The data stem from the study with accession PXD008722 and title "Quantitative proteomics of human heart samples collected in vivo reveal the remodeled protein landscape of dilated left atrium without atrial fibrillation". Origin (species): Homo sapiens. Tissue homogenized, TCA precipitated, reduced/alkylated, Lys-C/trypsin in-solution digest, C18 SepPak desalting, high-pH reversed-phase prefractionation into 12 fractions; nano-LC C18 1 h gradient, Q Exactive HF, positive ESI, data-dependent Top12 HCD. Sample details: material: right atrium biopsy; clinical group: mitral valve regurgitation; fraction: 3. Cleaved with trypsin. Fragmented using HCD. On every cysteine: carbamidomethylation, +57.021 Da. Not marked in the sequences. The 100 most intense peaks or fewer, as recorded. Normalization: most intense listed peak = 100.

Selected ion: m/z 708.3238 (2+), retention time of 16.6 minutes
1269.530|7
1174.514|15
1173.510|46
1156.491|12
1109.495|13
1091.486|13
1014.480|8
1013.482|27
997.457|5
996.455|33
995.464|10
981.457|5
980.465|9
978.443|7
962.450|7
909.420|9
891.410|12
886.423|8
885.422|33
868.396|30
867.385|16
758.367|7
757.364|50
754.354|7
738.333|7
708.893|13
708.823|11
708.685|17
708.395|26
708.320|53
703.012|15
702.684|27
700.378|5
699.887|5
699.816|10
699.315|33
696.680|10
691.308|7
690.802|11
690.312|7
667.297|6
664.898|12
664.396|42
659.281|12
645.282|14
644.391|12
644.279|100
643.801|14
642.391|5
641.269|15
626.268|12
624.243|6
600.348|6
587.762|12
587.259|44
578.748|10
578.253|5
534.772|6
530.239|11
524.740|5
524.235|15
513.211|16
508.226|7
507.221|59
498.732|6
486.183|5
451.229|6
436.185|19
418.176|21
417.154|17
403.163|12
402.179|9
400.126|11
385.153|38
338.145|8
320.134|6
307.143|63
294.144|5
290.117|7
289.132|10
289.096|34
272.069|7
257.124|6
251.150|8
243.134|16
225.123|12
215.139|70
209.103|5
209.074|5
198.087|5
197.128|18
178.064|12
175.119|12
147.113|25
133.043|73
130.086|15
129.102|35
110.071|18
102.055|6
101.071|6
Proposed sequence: ELCQQIHAECK
Match confidence: near certain
Calculated monoisotopic mass: 1414.6333 Da
Precursor error: -0.2 ppm
Share of listed intensity explained: 78%
Backbone bonds with an ion: 10 of 10
Organism: Homo sapiens
Order not fixed by the main ion series: none
Peak assignments: 101.071 (imm Q), 102.055 (a1), 110.071 (imm H), 129.102 (y1-18), 130.086 (y1-17), 133.043 (imm C(cam)), 147.113 (y1), 209.103 (HA internal), 215.139 (a2), 225.123 (b2-18), 243.134 (b2), 251.150 (IH internal), 257.124 (QQ internal), 289.096 (CQ internal), 289.132 (y2-18), 290.117 (y2-17), 307.143 (y2), 320.134 (HAE-18 internal), 338.145 (HAE internal), 385.153 (b3-18), 402.179 (LCQ internal), 403.163 (b3), 417.154 (CQQ internal), 418.176 (y3-18), 436.185 (y3), 451.229 (IHAE internal), 498.732 (y8-17^2), 507.221 (y4), 508.226 (y4 isotope), 513.211 (b4-18), 530.239 (LCQQ internal), 578.253 (y9-18^2), 578.748 (y9-17^2), 587.259 (y9^2), 587.762 (y9^2 isotope), 626.268 (y5-18), 641.269 (b5-18), 643.801 (y10^2), 644.279 (y5), 645.282 (y5 isotope), 659.281 (b5), 699.315 (precursor-18^2), 699.816 (precursor-18^2 isotope), 708.320 (precursor^2), 708.823 (precursor^2 isotope), 754.354 (b6-18), 757.364 (y6), 758.367 (y6 isotope), 868.396 (y7-17), 885.422 (y7), 886.423 (y7 isotope), 891.410 (b7-18), 909.420 (b7), 962.450 (b8-18), 980.465 (b8), 995.464 (y8-18), 996.455 (y8-17), 997.457 (y8-17 isotope), 1013.482 (y8), 1014.480 (y8 isotope), 1091.486 (b9-18), 1109.495 (b9), 1156.491 (y9-17), 1173.510 (y9), 1174.514 (y9 isotope), 1269.530 (b10)